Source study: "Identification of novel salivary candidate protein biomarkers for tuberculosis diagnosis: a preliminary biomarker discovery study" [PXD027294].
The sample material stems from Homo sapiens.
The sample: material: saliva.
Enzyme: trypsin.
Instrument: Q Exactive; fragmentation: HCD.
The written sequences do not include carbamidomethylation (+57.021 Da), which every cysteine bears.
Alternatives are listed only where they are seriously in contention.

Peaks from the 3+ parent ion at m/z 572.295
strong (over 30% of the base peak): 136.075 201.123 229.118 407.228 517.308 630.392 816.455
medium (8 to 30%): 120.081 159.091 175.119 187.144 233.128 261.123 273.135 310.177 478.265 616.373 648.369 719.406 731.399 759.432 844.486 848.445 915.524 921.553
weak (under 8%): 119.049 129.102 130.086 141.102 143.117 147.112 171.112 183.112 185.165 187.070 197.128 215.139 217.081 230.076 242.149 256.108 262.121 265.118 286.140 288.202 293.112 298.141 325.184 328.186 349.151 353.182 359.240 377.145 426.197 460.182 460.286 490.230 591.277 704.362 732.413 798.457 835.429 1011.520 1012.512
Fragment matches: 120.081 [Imm-F], 129.102 [y1-H2O], 130.086 [y1-NH3], 136.075 [Imm-Y], 147.112 [y1], 187.144 [a2], 197.128 [b2-H2O], 215.139 [b2], 230.076 [int. DGG], 242.149 [int. AGL], 262.121 [int. GGF], 286.140 [int. LDG], 310.177 [y2], 377.145 [int. DGGF], 407.228 [y3], 426.197 [b5-H2O], 478.265 [y4], 591.277 [b6], 648.369 [y6], 704.362 [b7], 719.406 [y7], 848.445 [y8], 1011.520 [y9]
Proposed peptides:
1) TLDGGFIYEAGLAPYK (prob. 0.99)
Modifications: none | Elemental formula: C81H119N17O24 | Calculated monoisotopic mass: 1713.8614 Da | Backbone bonds with an ion: 10 of 15 | Protein match: Lactotransferrin (LTF, P02788) | Position in protein: 77-92 | Protein's organism: Homo sapiens | Order taken from the database: T1-L2, D3-F6, G11-L12